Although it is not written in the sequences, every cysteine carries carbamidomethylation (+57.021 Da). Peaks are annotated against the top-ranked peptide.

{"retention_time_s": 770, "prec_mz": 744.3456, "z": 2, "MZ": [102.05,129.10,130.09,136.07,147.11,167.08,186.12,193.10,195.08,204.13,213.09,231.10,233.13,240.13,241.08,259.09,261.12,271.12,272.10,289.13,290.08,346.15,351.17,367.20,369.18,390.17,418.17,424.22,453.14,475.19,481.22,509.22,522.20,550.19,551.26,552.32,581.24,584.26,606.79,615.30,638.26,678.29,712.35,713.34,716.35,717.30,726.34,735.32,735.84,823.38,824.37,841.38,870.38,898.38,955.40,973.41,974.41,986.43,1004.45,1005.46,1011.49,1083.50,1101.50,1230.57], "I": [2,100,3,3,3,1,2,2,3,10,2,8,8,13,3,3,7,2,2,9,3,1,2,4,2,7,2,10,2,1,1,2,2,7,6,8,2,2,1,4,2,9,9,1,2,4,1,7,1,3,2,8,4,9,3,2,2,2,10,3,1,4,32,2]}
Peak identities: a1 = 102.05, y1-H2O = 129.10, y1-NH3 = 130.09, Imm-Y = 136.07, y1 = 147.11, y2-H2O = 186.12, y2 = 204.13, a2 = 231.10, b2-H2O = 241.08, b2 = 259.09, int CKG = 346.15, y3 = 367.20, b3-H2O = 369.18, int PYE = 390.17, int ECK = 418.17, y4 = 424.22, int YEC = 453.14, int ECKG = 475.19, int CKGY = 509.22, int PYEC = 550.19, y9++ = 551.26, y5 = 552.32, int YECK = 581.24, y10-NH3++ = 606.79, y10++ = 615.30, int PYECK = 678.29, y6 = 712.35, prec-NH3++ = 735.84, y7-H2O = 823.38, y7-NH3 = 824.37, y7 = 841.38, y8-H2O = 986.43, y8 = 1004.45, y9-H2O = 1083.50, y9 = 1101.50
ID: EEKPYECKGYGK 99%
PTMs: only the fixed ones; Molecular formula: C65H98N16O22S; Observed mass: 1486.677 Da

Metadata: The sample: run type: standard. Precursors were fragmented using HCD. Material: synthetic peptides.